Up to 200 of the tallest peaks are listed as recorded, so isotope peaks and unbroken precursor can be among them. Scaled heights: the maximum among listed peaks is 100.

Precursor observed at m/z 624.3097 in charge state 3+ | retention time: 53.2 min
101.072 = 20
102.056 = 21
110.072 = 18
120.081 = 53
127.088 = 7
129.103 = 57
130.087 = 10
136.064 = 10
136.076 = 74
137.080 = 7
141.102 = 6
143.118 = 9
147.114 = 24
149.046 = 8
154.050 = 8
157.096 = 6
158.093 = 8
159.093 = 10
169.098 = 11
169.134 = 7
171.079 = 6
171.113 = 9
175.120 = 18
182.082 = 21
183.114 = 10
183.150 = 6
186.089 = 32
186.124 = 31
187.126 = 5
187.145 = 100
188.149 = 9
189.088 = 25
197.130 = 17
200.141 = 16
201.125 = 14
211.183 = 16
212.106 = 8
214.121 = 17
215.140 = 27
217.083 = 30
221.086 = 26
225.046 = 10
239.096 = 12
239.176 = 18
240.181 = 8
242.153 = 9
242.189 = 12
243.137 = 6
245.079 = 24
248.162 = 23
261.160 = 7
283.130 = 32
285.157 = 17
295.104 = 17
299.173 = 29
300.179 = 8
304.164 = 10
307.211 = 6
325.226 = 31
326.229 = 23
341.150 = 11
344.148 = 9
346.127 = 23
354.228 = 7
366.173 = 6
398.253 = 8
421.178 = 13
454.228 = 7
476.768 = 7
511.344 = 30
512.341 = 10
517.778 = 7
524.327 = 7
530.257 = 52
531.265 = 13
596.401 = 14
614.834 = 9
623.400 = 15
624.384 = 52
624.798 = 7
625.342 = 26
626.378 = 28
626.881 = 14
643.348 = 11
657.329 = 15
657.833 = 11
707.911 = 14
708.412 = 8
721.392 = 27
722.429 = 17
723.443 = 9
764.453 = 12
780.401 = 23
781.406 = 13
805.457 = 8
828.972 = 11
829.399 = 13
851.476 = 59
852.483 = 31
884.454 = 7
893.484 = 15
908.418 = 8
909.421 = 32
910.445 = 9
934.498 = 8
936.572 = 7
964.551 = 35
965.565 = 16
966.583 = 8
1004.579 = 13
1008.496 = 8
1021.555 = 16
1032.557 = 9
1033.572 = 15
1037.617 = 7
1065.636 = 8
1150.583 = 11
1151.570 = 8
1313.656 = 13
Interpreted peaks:
y(1)	175.120
y(2)	304.164
y(4)	530.257
y(5)	643.348
y(6)	780.401
y(7)	893.484
y(8)	1021.555
y(9)	1150.583
y(10)	1313.656
y(10) 2+	657.329
b(2)	215.140
y(1)-NH3	158.093
b(2)-H2O	197.130
a(2)	187.145
int. DEV	344.148
imm(Q)	101.072
imm(E)	102.056
imm(H)	110.072
imm(Y)	136.076
imm(Y) 13C	137.080
a(2) 13C	188.149
y(4) 13C	531.265
y(10) 2+ 13C	657.833
y(6) 13C	781.406
Candidate sequences:
#1 TLDEVYEQIHIPEER [probable, 90%]
Theoretical neutral mass: 1869.9109 Da | Mass error: -1.9 ppm | Observed mass: 1869.907 Da | Order not shown by the fragments: T1-L2, D3-V5, P12-E13

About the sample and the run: The sample is from Saccharomyces cerevisiae. The protein sample was treated with trypsin for digestion. Spectra were acquired by HCD fragmentation.